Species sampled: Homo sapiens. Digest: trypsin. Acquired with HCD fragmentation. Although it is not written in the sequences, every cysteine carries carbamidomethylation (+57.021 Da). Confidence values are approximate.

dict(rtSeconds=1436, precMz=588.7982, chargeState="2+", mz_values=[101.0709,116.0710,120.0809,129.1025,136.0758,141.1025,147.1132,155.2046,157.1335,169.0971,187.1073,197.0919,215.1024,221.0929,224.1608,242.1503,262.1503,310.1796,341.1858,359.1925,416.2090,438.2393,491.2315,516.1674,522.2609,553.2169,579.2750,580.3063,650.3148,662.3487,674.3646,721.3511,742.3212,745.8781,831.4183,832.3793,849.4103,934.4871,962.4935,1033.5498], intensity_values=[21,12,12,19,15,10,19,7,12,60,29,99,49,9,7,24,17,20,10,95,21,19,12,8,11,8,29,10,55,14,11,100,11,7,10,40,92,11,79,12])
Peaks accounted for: 147.1132 [y1 +K], 359.1925 [y3 +PD], 522.2609 [y4 +Y], 579.2750 [y5 +G], 650.3148 [y6 +A], 721.3511 [y7 +A], 849.4103 [y8 +Q], 962.4935 [y9 +I], 215.1024 [b2 +[Acetyl]-TA], 129.1025 [y1-H2O], 341.1858 [y3-H2O], 832.3793 [y8-NH3], 197.0919 [b2-H2O], 310.1796 [b3-H2O], 438.2393 [b4-H2O], 580.3063 [b6-H2O], 116.0710 [a1], 187.1073 [a2], 221.0929 [internal GY], 242.1503 [internal IQ], 101.0709 [Q immonium], 136.0758 [Y immonium]
Best hit: [Acetyl]-TAIQAAGYPDK
Confidence in the match: very strong
Molecular formula: C52H81N13O18
Calculated monoisotopic mass: 1175.5823 Da
Bond coverage: 8 of 10
Neutral mass: 1175.582 Da